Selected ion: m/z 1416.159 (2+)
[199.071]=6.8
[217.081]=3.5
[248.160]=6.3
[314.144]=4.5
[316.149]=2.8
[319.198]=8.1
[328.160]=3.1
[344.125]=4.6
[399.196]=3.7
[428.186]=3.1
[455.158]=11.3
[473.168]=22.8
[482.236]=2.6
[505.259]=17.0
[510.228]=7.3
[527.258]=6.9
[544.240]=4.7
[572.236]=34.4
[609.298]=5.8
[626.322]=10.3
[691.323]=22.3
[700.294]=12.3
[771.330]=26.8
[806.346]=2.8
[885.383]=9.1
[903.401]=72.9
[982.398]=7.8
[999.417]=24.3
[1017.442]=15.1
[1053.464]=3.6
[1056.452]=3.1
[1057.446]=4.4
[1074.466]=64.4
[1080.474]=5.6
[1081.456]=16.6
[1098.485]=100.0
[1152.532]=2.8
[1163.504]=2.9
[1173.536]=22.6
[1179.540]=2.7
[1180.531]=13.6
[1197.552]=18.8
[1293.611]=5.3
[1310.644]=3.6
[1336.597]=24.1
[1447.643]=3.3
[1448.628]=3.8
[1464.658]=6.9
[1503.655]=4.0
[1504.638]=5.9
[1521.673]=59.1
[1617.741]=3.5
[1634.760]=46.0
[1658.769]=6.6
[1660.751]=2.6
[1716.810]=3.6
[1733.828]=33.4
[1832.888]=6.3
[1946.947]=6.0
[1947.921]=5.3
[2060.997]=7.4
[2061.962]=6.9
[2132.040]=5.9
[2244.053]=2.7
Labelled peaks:
mz,ion
248.160,y2 +TK
319.198,y3 +A
505.259,y5 +GE
691.323,y7 +GE
806.346,y8 +D
903.401,y9 +P
1017.442,y10 +N
1074.466,y11 +G
1173.536,y12 +V
1336.597,y13 +Y
1464.658,y14 +Q
1521.673,y15 +G
1634.760,y16 +L
1733.828,y17 +V
1832.888,y18 +V
1946.947,y19 +N
2060.997,y20 +N
2132.040,y21 +A
344.125,b3 +C(+39.99)IS
473.168,b4 +E
572.236,b5 +V
700.294,b6 +Q
771.330,b7 +A
885.383,b8 +N
999.417,b9 +N
1098.485,b10 +V
1197.552,b11 +V
1310.644,b12 +L
1658.769,b15 +GQY
1056.452,y11-H2O
1057.446,y11-NH3
1447.643,y14-NH3
1503.655,y15-H2O
1504.638,y15-NH3
1617.741,y16-NH3
1716.810,y17-NH3
455.158,b4-H2O
982.398,b9-NH3
1080.474,b10-H2O
1081.456,b10-NH3
1179.540,b11-H2O
1180.531,b11-NH3
1293.611,b12-NH3
544.240,a5
199.071,int. SE-H2O
217.081,int. SE
314.144,int. QAN
316.149,int. SEV
328.160,int. NNV
399.196,int. ANNV
428.186,int. QANN
Assignment: C(+39.99)ISEVQANNVVLGQYVGNPDGEGEATK
Reliability: 0.70
Precursor neutral mass: 2830.303 Da

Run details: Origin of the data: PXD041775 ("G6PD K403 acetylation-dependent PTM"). Species: Homo sapiens. Recorded for this sample: strain: HEK293T; material: immunoprecipitated Flag-tagged G6PD (gel band); extract: anti-Flag immunoprecipitation, in-gel tryptic digest. Digest: trypsin. Instrument and fragmentation method: Q Exactive, HCD.